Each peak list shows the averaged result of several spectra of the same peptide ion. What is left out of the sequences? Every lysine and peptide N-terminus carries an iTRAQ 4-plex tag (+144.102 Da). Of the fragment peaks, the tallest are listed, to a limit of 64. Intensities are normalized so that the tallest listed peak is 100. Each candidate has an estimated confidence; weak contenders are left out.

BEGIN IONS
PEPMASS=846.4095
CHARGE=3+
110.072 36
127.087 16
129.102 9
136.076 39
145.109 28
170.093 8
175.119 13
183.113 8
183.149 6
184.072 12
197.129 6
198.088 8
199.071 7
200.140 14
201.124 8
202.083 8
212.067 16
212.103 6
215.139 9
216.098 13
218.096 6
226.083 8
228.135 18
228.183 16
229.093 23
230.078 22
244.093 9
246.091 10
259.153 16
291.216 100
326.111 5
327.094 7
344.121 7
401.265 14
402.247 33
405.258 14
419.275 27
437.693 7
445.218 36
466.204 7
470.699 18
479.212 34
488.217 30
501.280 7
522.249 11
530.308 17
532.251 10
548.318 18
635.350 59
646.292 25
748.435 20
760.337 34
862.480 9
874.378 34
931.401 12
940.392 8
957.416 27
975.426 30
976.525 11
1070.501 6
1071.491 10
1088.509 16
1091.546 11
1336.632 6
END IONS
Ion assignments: 145.109 whole tag, 183.113 int LS-H2O, 184.072 int SN-H2O, 197.129 int TL-H2O, 198.088 int NT-H2O, 200.140 int LN-CO, 201.124 int LS, 202.083 int SN, 215.139 int TL, 216.098 int NT, 218.096 int NM-CO, 228.135 int LN, 229.093 int NN, 230.078 int DN, 246.091 int NM, 259.153 b1, 291.216 y1, 344.121 int DNN, 401.265 y2-H2O, 402.247 y2-NH3, 419.275 y2, 445.218 b3, 530.308 y3-H2O, 532.251 b4, 548.318 y3, 635.350 y4, 646.292 b5, 748.435 y5, 760.337 b6, 862.480 y6, 874.378 b7, 957.416 b8-H2O, 975.426 b8, 976.525 y7, 1070.501 b9-H2O, 1071.491 b9-NH3, 1088.509 b9, 1091.546 y8, 1336.632 y10
Peptide candidates:
#1 NGESNNNTLLNMDNNLSEQK - 0.99
Modifications: only the fixed ones
Monoisotopic mass: 2536.2067 Da
Share of listed intensity explained: 68%

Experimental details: Species of origin: Plasmodium falciparum. Spectra were acquired by HCD fragmentation.